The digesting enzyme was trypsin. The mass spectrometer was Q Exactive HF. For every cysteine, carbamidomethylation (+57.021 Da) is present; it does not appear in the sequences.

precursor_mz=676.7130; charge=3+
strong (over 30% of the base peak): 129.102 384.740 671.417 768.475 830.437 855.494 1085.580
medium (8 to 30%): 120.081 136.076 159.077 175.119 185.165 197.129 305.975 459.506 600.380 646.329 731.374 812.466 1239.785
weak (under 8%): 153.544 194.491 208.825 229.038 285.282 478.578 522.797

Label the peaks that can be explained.
768.475 [y_7] | 855.494 [y_8] | 384.740 [y_7++] | 671.417 [y_6] | 830.437 [b_8] | 1085.580 [y_10] | 731.374 [b_7] | 600.380 [y_5] | 175.119 [y_1] | 159.077 [internal AS] | 522.797 [b_10++]

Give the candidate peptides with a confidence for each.
ALKEASMVITESPAALQLR - very high

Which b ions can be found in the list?
b7, b8 and b10.